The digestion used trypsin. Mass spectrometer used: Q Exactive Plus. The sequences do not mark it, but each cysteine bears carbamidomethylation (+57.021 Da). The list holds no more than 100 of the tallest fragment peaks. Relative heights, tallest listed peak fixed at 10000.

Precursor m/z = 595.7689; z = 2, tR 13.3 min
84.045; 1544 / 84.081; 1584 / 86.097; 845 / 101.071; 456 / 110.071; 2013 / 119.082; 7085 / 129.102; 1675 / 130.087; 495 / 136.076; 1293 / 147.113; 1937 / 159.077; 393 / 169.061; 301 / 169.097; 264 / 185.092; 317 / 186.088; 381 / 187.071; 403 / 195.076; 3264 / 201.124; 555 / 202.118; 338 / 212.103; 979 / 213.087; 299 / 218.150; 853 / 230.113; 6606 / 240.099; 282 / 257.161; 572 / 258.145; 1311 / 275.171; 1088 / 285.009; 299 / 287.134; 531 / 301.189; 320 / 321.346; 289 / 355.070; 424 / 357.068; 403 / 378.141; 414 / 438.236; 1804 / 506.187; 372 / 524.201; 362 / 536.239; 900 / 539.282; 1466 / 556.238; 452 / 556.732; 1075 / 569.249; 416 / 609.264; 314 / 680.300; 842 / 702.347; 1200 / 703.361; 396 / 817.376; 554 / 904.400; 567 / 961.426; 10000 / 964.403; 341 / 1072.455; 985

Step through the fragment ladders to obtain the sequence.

Precursor m/z 595.7689 at 2+ works out to 1189.523 Da neutral mass.

The y-ion series, read from the C-terminus, with a start of 19.018 (water plus a proton):
y1 147.113: +128.095 = K
y2 275.171: +128.058 = Q
y3 438.236: +163.065 = Y
y4 539.282: +101.046 = T
y5 702.347: +163.065 = Y
y6 817.376: +115.029 = D
y7 904.400: +87.024 = S
y8 961.426: +57.026 = G
How far from the last y ion to MH+? 229.10 = a gap that fits Q + T (order open)

b series, N-terminal end first, starting from the mass of a proton (1.007):
b2 230.113: +229.106 = a gap that fits Q + T (order open)
b3 287.134: +57.021 = G

Result: [229.106 Da]GSDYTYQK, incomplete where a mass is shown.

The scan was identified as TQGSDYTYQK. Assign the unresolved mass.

- TQ: calculated 229.106, observed 229.106
The peptide's calculated mass is 1189.525 Da.

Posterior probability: 0.99
Labelled peaks: imm. Q-NH3 84.045; imm. K-NH3 84.081; imm. Q 101.071; y1-H2O 129.102; y1-NH3 130.087; imm. Y 136.076; y1 147.113; internal QG 186.088; a2 202.118; b2-H2O 212.103; b2-NH3 213.087; b2 230.113; y2-H2O 257.161; y2-NH3 258.145; y2 275.171; b3 287.134; y3 438.236; y9-H2O++ 536.239; y4 539.282; internal YTYQ 556.238; y5 702.347; y6 817.376; y7 904.400; y8 961.426; y9-NH3 1072.455